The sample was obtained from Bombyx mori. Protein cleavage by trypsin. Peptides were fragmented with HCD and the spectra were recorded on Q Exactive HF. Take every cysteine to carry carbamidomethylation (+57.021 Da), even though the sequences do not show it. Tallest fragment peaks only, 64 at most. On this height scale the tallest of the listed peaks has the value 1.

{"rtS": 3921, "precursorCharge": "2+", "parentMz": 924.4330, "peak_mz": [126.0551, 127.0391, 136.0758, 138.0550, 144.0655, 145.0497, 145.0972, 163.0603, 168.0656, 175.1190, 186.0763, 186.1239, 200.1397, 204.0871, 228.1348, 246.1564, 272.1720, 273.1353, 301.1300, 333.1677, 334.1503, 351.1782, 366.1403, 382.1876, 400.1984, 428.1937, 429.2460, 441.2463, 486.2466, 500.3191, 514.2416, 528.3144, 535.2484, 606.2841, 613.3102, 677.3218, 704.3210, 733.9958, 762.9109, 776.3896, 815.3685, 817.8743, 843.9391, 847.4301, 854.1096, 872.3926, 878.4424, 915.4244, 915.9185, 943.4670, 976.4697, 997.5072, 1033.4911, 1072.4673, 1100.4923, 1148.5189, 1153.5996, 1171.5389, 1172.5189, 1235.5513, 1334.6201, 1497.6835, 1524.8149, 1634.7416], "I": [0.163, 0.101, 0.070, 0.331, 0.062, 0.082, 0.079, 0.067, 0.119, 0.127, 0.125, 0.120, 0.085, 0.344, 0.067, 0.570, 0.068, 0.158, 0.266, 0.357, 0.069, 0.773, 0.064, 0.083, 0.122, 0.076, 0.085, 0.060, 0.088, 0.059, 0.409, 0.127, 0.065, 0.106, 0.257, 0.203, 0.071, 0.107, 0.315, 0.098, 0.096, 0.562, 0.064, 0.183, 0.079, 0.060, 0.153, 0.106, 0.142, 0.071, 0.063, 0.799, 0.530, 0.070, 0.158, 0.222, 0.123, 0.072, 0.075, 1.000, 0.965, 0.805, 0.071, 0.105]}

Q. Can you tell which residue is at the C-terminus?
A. That is arginine (R).

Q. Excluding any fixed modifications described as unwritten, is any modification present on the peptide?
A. No modifications to list.

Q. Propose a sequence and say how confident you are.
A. NVHYVSDGEAVAASSDAR (confidence 99%)

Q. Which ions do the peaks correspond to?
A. y1 (175.1190); y2 (246.1564); y5 (535.2484); y6 (606.2841); y7 (677.3218); y8 (776.3896); y9 (847.4301); y10 (976.4697); y11 (1033.4911); y12 (1148.5189); y13 (1235.5513); y14 (1334.6201); y15 (1497.6835); y16 (1634.7416); y16 2+ (817.8743); b3 (351.1782); b4 (514.2416); b5 (613.3102); b7 (815.3685); b8 (872.3926); b10 (1072.4673); b11 (1171.5389); b3-H2O (333.1677); b3-NH3 (334.1503); a2 (186.1239); a4 (486.2466); prec-H2O 2+ (915.4244); prec-NH3 2+ (915.9185); internal HY-CO (273.1353); internal HY (301.1300); internal VHY (400.1984); Y immonium (136.0758)

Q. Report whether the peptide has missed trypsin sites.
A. No, none.

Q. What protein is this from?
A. Sericin 1 (ser1, P07856), residues 122 to 139; it is shared, with other genes numbering 19.

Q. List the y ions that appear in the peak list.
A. y1, y2, y5, y6, y7, y8, y9, y10, y11, y12, y13, y14, y15 and y16.

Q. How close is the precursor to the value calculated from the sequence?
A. From the calculated m/z, 924.4296, an error of +3.7 ppm follows.